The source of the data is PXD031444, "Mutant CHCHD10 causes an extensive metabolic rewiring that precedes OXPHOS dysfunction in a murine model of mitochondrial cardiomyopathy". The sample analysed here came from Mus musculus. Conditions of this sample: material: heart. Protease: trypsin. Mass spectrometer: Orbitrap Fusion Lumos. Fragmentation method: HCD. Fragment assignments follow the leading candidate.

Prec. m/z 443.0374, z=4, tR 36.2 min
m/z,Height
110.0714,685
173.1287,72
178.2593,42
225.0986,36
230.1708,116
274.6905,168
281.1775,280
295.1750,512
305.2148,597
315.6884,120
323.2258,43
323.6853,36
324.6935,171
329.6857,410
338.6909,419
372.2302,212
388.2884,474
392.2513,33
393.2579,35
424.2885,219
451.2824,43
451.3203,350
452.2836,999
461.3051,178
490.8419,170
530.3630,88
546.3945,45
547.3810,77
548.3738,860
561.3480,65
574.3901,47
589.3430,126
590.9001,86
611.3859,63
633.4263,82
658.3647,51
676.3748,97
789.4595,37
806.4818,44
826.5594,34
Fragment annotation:
451.32	y_1
548.37	y_2
274.69	y_2^2
490.84	y_3^2
547.38	y_4^2
590.90	y_5^2
452.28	b_1
589.34	b_2
295.18	b_2^2
676.37	b_3
338.69	b_3^2
789.46	b_4
611.39	b_5^2
530.36	y_2-H2O
658.36	b_3-H2O
329.69	b_3-H2O^2
424.29	a_1
561.35	a_2
225.10	int(HS)
546.39	int(LK[TMTpro])
633.43	int(SLK[TMTpro])
110.07	imm(H)
305.21	cleaved tag
Likeliest peptide: [TMTpro]-FHSLK[TMTpro]PK[TMTpro] (confidence 0.99)
Chemical formula: C65[13C]21H140N14[15N]6O18
Theoretical neutral mass: 1768.1181 Da
Precursor mass error: +1.3 ppm
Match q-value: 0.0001
Order taken from the database: none